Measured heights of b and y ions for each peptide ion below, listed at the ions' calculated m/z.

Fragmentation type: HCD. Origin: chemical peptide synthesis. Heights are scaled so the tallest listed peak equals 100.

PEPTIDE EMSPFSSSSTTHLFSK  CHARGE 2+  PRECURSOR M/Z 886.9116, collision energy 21
147.113 2 y1
234.145 8 y2
261.090 3 b2
348.122 3 b3
381.213 9 y3
494.297 5 y4
591.293 1 y11++
592.244 3 b5
631.356 4 y5
664.828 2 y12++
713.354 100 y13++
732.404 4 y6
756.870 63 y14++
766.308 2 b7
770.343 1 b14++
813.859 1 b15++
822.390 6 y15++
833.452 3 y7
853.340 1 b8
920.484 6 y8
1007.516 10 y9
1094.548 14 y10
1142.467 1 b11
1181.580 13 y11
1279.526 4 b12
1328.648 3 y12
1392.610 5 b13
1425.701 13 y13
1512.733 3 y14
1539.678 6 b14
1626.710 1 b15

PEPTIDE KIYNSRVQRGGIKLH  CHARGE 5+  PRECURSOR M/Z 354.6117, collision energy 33
156.077 100 y1
199.132 1 y3++
242.186 1 b2
255.674 1 y4++
269.161 14 y2
284.184 1 y5++
303.519 1 y8+++
312.695 1 y6++
336.542 1 y9+++
390.746 1 y7++
397.256 3 y3
405.250 1 b3
417.586 5 y11+++
420.570 3 b11+++
454.775 1 y8++
455.600 13 y12+++
458.265 1 b12+++
509.955 21 y13+++
519.293 1 b4
624.383 1 y6
630.352 13 b11++
686.894 5 b12++

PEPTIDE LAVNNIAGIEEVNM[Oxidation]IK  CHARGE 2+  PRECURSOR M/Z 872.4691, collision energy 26
147.113 3 y1
185.128 10 b2
260.197 2 y2
284.197 5 b3
398.240 5 b4
407.232 3 y3
496.260 2 y8++
512.283 17 b5
521.275 13 y4
560.289 1 y10++
620.344 6 y5
625.367 21 b6
696.404 7 b7
730.874 2 y13++
749.386 9 y6
753.425 4 b8
780.409 4 y14++
815.927 1 y15++
866.509 5 b9
878.429 32 y7
991.513 9 y8
995.552 1 b10
1048.534 59 y9
1119.571 100 y10
1124.595 1 b11
1223.663 1 b12
1232.656 14 y11
1346.698 7 y12
1460.741 6 y13
1484.741 1 b14
1559.810 1 y14

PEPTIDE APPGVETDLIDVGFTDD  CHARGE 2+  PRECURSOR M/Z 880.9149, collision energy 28
169.097 6 b2
249.072 12 y2
350.119 37 y3
422.240 6 b5
497.188 6 y4
551.282 7 b6
554.209 13 y5
652.330 8 b7
653.278 6 y6
768.305 6 y7
880.441 100 b9
993.525 32 b10
1108.552 24 b11
1207.620 31 b12
1264.642 18 b13
1411.710 9 b14

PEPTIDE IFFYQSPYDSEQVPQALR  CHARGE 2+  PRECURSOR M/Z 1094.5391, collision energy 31
175.119 8 y1
261.160 46 b2
288.203 5 y2
359.240 5 y3
408.228 26 b3
487.299 2 y4
571.292 3 b4
584.352 100 y5
683.420 13 y6
699.350 2 b5
701.852 3 y12++
745.368 1 y13++
786.382 3 b6
811.478 11 y7
940.521 5 y8
1027.553 26 y9
1142.580 10 y10
1305.643 6 y11
1377.600 1 b11
1402.696 79 y12
1489.728 47 y13
1604.727 1 b13
1617.787 8 y14
1780.850 5 y15
1927.918 2 y16